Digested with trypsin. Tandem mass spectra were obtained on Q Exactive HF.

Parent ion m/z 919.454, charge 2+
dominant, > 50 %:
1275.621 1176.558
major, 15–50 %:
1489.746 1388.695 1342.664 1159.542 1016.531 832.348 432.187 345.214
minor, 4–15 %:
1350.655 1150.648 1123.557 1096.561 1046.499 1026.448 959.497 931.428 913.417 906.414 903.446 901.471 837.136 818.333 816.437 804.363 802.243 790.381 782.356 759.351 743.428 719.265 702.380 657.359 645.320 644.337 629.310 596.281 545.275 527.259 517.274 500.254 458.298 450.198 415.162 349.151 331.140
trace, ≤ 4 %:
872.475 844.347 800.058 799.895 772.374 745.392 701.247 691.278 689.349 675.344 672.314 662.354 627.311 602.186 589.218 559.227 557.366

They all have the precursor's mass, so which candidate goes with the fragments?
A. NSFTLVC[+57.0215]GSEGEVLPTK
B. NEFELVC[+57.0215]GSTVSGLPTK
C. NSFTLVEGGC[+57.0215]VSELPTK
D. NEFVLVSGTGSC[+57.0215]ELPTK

Candidate A. Matched b and y ion counts: 15 for A, 2 for B, 10 for C and 3 for D.

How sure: 0.99
Peaks accounted for: [(1176.558, "y11"), (1275.621, "y12"), (1016.531, "y10"), (1388.695, "y13"), (1489.746, "y14"), (345.214, "y3"), (1159.542, "y11-NH3"), (432.187, "b4-H2O"), (458.298, "y4"), (629.310, "y12-H2O^2"), (545.275, "b5-H2O"), (644.337, "b6-H2O"), (743.428, "y7"), (349.151, "b3"), (804.363, "b7-H2O"), (450.198, "b4"), (959.497, "y9"), (500.254, "y10-NH3^2"), (645.320, "b6-NH3"), (331.140, "b3-H2O"), (557.366, "y5"), (872.475, "y8"), (662.354, "b6"), (745.392, "y14^2")]